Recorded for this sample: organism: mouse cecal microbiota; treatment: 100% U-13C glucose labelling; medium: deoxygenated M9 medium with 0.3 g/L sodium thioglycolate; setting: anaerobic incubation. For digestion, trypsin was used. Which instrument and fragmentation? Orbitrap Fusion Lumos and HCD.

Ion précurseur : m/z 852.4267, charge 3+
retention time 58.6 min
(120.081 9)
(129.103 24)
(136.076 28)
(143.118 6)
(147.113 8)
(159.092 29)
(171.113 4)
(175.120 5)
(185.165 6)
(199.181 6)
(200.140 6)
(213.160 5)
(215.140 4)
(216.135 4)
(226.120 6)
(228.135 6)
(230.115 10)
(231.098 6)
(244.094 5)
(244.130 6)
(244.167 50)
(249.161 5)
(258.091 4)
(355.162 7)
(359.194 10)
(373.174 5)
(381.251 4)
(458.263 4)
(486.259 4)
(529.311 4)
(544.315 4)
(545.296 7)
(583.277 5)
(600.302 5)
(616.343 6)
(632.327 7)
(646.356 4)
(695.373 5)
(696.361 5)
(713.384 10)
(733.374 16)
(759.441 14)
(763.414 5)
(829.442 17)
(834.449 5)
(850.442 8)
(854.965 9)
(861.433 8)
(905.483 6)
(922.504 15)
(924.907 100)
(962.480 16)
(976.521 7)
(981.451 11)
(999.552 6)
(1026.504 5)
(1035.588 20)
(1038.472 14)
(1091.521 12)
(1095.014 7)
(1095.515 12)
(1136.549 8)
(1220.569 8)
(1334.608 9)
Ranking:
* YSKPVALYLWNEETQTSSVDPK: 99%
Elemental formula: C116H175N27O38 | Monoisotopic mass: 2554.2591 Da | Precursor mass error: -0.3 ppm | Intensity explained: 50% | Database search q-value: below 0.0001 | Precursor neutral mass: 2554.258 Da | Order not shown by the fragments: Y1-A6
Assignments:
y2+ 244.167
imm. W 159.092
imm. Y 136.076
y1-H2O+ 129.103
b9+ 1035.588
y7+ 733.374
y9+ 962.480
b8+ 922.504
b7+ 759.441
y10+ 1091.521
y3+ 359.194
b4-NH3++ 230.115
y12+ 1334.608
y8+ 861.433
y11+ 1220.569
y1+ 147.113
y6+ 632.327
y5+ 545.296
internal VA-CO 143.118
internal ET 231.098
b8-NH3+ 905.483
internal NE 244.094
b6+ 646.356
internal PVAL 381.251
internal VA 171.113
internal SK 216.135
internal PVALY 544.315
y4+ 458.263